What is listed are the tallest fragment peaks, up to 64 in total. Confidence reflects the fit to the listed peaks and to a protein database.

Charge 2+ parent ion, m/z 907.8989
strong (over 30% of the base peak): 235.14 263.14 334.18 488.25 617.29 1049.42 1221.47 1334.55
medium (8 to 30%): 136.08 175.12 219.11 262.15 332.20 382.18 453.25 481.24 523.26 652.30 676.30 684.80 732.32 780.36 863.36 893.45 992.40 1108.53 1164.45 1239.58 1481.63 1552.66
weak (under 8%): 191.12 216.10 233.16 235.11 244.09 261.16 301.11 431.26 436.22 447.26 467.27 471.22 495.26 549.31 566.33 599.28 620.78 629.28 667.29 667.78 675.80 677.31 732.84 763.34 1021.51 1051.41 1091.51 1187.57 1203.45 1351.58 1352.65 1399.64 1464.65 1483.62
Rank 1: VYAFLGDGEMDEPESR
Chance of being right: 99%
Not ruled out: none
Elemental formula: C78H115N19O29S
Precursor error: +0.2 ppm
Intensity explained: 74%
Bond coverage: 13 of 15
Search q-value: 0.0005
Order taken from the database: V1-Y2, P13-E14
Assignments:
175.12  y1
262.15  y2
488.25  y4
617.29  y5
732.32  y6
863.36  y7
992.40  y8
1049.42  y9
1164.45  y10
1221.47  y11
1334.55  y12
667.78  y12++
1481.63  y13
1552.66  y14
263.14  b2
334.18  b3
481.24  b4
471.22  y4-NH3
599.28  y5-H2O
1203.45  y11-H2O
235.14  a2
453.25  a4
191.12  internal AF-CO
219.11  internal AF
233.16  internal FL-CO
235.11  internal YA
261.16  internal FL
332.20  internal AFL
382.18  internal YAF
495.26  internal YAFL
136.08  immonium Y

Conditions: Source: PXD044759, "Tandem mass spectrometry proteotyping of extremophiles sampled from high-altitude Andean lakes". The sample: organism: unclassified Chromatiaceae bacterium; strain: isolate SS13; material: cells. Digestion protease: trypsin. The instrument in this experiment was Q Exactive HF.